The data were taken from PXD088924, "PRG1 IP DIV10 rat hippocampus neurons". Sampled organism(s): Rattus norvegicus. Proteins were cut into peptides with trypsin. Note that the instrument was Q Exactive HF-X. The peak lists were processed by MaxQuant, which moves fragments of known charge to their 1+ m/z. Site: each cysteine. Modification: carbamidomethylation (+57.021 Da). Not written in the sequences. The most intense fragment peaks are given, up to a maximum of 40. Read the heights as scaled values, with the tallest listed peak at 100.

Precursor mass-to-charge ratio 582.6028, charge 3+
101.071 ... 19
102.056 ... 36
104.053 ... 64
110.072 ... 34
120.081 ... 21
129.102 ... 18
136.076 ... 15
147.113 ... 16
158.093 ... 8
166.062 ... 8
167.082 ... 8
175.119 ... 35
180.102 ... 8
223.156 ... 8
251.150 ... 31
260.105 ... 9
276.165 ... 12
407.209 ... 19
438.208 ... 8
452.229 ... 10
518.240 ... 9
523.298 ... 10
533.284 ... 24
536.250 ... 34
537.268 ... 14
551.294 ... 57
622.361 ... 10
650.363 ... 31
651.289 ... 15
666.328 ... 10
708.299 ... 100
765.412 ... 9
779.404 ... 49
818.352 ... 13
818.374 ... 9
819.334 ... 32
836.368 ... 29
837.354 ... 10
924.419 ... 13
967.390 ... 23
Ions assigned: y1 +R at 175.119; y2 +T at 276.165; y3 +M at 407.209; y4 +E at 536.250; y6 +GD at 708.299; y7 +Q at 836.368; y8 +M at 967.390; b2 +IH at 251.150; b5 +GGS at 452.229; b6 +V at 551.294; b7 +V at 650.363; b8 +E at 779.404; y1-NH3 at 158.093; y4-H2O at 518.240; y7-H2O at 818.352; y7-NH3 at 819.334; b6-H2O at 533.284; a2 at 223.156; a6 at 523.298; MQ internal at 260.105; imm Q at 101.071; imm E at 102.056; imm M at 104.053; imm H at 110.072
Best match: IHGGSVVEMQGDEMTR, probability 99%
Mods: none
Theoretical neutral mass: 1744.7873 Da
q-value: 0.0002
Protein match: Isocitrate dehydrogenase [NADP] cytoplasmic (Idh1, P41562)
Organism: Rattus norvegicus
Observed mass: 1744.787 Da
Order taken from the database: I1-H2, G3-S5, G11-D12